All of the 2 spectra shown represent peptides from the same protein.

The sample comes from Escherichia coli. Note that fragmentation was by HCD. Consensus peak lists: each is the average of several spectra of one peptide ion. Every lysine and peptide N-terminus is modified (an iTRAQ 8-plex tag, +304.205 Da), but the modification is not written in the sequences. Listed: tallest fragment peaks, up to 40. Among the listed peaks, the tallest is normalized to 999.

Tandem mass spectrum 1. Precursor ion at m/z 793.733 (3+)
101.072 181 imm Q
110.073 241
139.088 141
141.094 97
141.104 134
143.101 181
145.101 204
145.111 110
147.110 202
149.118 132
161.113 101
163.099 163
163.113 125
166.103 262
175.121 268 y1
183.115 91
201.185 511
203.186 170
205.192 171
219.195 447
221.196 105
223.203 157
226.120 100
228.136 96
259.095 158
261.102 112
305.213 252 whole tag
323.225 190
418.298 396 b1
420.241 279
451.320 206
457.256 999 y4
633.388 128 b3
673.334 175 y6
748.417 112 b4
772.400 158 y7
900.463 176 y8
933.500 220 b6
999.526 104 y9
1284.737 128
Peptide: LTNN[+0.9840]GQFDGQVQVTDPQGR
Reliability: 95%

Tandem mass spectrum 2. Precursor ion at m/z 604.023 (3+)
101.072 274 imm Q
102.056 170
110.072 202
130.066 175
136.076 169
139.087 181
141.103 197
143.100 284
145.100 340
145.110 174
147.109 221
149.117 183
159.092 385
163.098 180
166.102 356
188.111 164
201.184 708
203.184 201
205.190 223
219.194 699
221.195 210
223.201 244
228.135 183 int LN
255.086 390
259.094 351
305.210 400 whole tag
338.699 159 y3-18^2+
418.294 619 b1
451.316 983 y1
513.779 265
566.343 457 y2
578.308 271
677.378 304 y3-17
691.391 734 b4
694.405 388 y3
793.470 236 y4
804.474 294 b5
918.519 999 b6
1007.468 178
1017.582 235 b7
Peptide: LTGDLNVVQDK
Reliability: 99%

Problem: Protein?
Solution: Translocation and assembly module subunit TamB (tamB, P39321).

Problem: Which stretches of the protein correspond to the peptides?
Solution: LTNNGQFDGQVQVTDPQGR (817-835), LTGDLNVVQDK (1049-1059).

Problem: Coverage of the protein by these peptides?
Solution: 30 of the 1259 residues, or 2%.